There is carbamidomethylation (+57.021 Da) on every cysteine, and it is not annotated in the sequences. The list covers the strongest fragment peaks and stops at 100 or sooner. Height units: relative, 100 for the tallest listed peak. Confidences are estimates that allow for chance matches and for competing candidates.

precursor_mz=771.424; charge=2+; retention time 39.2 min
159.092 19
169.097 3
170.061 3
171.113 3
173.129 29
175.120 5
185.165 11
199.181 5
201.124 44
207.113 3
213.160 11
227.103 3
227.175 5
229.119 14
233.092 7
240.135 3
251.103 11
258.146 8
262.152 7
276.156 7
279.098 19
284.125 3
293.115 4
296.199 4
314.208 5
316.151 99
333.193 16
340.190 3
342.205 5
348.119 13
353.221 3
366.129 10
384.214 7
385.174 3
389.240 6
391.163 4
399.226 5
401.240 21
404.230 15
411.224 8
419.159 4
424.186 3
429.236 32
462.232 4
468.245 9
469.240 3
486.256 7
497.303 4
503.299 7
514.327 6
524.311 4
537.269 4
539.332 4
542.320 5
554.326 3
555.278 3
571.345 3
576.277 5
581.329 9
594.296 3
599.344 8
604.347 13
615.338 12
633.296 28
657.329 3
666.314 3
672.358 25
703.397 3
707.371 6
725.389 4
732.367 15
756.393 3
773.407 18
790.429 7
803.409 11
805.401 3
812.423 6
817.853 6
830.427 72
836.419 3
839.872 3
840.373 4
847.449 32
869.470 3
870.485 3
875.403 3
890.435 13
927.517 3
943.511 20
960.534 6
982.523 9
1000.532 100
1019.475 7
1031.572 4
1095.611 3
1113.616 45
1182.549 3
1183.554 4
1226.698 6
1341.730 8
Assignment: SLDILGLGTGPEIEK
P(correct): 0.99
Alternative assignments: none
PTMs: none; Bond coverage: 11 of 14; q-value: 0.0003
Fragment matches: {"internal-LG": 171.113, "a2": 173.129, "internal-IL-CO": 199.181, "b2": 201.124, "internal-PE": 227.103, "internal-IL": 227.175, "internal-LD": 229.119, "y2-H2O": 258.146, "y2": 276.156, "internal-GPE": 284.125, "b3": 316.151, "internal-PEI": 340.190, "internal-LDI": 342.205, "internal-TGPE": 385.174, "y3": 389.240, "internal-DILG": 399.226, "a4": 401.240, "b4-H2O": 411.224, "b4": 429.236, "a5": 514.327, "b5-H2O": 524.311, "b5": 542.320, "a6": 571.345, "b6-H2O": 581.329, "b6": 599.344, "y5": 615.338, "y6": 672.358, "y7": 773.407, "y8-H2O": 812.423, "y8": 830.427, "b10": 927.517, "y9": 943.511, "y10-H2O": 982.523, "y10": 1000.532, "y11-H2O": 1095.611, "y11": 1113.616, "y12": 1226.698, "y13": 1341.730}

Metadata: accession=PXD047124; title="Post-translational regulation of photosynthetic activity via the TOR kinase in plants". The sample was prepared from Nicotiana benthamiana. Experimental condition: material: leaf; treatment: biotin labelling; time: 30 min; extract: streptavidin enrichment of biotinylated proteins. Cleavage enzyme: trypsin. The instrument was Q Exactive, and the fragmentation method was HCD.